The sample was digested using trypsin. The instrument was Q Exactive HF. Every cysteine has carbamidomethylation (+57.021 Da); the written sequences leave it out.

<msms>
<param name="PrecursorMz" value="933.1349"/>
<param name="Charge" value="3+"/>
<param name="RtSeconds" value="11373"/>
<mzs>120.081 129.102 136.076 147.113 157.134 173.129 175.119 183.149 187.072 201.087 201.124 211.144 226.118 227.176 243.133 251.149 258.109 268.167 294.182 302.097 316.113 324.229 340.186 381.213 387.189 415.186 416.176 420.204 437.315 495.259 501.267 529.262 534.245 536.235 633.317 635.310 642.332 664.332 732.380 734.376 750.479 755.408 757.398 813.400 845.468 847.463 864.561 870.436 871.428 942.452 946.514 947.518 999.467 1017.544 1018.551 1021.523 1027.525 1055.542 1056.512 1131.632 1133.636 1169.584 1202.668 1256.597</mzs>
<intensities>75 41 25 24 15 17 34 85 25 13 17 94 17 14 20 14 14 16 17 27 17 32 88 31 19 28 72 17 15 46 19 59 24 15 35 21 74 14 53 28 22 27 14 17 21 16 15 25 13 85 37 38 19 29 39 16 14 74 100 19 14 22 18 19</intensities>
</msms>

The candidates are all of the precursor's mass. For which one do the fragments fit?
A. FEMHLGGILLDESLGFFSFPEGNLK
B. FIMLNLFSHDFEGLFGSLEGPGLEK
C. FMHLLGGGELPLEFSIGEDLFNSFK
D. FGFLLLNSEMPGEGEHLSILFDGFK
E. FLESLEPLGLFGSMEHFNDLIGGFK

C. b and y ion matches: 1 for A, 1 for B, 17 for C, 3 for D and 2 for E.

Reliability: 99%
Assigned peaks:
- Imm-F, 120.081
- y1-18, 129.102
- y1, 147.113
- y2, 294.182
- internal GED, 302.097
- internal LPL, 324.229
- internal ELP, 340.186
- y3, 381.213
- internal SIGE, 387.189
- internal IGED, 415.186
- b3, 416.176
- y4, 495.259
- a4, 501.267
- b4, 529.262
- b5, 642.332
- y6, 755.408
- b8, 813.400
- y7, 870.436
- b9, 942.452
- y8, 999.467
- y18^2+, 1021.523
- b10, 1055.542
- y9, 1056.512
- y10, 1169.584
- y11, 1256.597
Likely interfering peptide: ANKPLLIIAEDVEGEALATLVVNNMR (3+, m/z 931.84): y1 175.119, y3 420.204, y4 534.245, y5 633.317, y6 732.380, y7 845.468, y8 946.514